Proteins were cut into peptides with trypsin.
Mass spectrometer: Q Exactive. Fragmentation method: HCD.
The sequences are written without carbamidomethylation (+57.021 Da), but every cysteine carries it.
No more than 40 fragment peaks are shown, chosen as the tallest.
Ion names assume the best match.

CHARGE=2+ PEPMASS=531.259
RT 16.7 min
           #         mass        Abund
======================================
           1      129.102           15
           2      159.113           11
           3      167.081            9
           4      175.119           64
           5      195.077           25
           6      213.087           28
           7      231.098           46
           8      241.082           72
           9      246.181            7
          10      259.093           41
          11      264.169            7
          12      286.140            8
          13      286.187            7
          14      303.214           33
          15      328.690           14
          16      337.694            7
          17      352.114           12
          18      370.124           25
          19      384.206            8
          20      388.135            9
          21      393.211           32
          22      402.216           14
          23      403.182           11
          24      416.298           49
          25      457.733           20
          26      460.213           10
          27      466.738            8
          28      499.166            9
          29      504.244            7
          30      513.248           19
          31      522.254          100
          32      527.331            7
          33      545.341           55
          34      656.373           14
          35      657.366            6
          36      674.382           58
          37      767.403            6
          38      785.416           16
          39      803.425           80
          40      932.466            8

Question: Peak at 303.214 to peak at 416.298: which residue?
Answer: Gap: 113.084 | Match: leucine or isoleucine (L/I) | Residue mass: 113.084

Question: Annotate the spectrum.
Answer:
y1	175.119
a2	231.098
b2-H2O	241.082
b2	259.093
y4-H2O++	264.169
y2-NH3	286.187
y2	303.214
y5-H2O++	328.690
y5++	337.694
b3-H2O	370.124
b3	388.135
y6-H2O++	393.211
y6++	402.216
y3	416.298
y7-H2O++	457.733
y7++	466.738
b4-H2O	499.166
precursor-H2O++	522.254
y4-H2O	527.331
y4	545.341
y5-H2O	656.373
y5	674.382
y6-H2O	785.416
y6	803.425
y7	932.466

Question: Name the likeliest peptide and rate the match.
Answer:
- EEEEELKR: firm